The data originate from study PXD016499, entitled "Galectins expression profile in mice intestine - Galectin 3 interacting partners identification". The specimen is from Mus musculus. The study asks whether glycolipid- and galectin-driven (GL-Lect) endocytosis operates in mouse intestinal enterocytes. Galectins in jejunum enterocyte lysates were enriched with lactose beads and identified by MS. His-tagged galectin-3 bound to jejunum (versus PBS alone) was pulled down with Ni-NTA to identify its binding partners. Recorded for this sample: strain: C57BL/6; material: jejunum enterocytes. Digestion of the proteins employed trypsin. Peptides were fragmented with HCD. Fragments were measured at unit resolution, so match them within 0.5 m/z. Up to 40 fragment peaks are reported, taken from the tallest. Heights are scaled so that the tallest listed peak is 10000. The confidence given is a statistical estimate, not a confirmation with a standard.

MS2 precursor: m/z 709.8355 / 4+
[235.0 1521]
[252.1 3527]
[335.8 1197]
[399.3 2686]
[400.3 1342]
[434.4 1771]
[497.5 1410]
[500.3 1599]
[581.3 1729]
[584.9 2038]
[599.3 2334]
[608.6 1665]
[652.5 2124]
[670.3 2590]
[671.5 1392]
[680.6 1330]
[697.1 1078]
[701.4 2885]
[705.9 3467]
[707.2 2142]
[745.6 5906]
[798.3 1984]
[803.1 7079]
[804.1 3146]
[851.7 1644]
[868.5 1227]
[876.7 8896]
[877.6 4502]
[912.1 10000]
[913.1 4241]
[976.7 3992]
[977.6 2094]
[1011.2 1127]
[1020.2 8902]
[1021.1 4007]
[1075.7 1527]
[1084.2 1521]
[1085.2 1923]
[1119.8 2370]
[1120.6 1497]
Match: NHFTVAQSEAFDSVYREQMHGVQR
ID confidence: firm, 99%
PTMs: none; Elemental formula: C122H182N38O39S; Monoisotopic mass: 2835.3147 Da; Error: -0.6 ppm; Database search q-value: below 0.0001; Source protein: Sulfotransferase 2B1 (Sult2b1, O35400); Residues whose order the peaks leave open: N1-H2, S13-R24
Annotation:
m/z 745.6: y12++
m/z 497.5: y12+++
m/z 803.1: y13++
m/z 876.7: y14++
m/z 584.9: y14+++
m/z 912.1: y15++
m/z 608.6: y15+++
m/z 976.7: y16++
m/z 1020.2: y17++
m/z 680.6: y17+++
m/z 1084.2: y18++
m/z 1119.8: y19++
m/z 252.1: b2
m/z 399.3: b3
m/z 500.3: b4
m/z 599.3: b5
m/z 670.3: b6
m/z 335.8: b6++
m/z 798.3: b7
m/z 1011.2: y17-H2O++
m/z 235.0: b2-NH3
m/z 581.3: b5-H2O
m/z 652.5: y10++ or b6-H2O
m/z 671.5: b6 M+1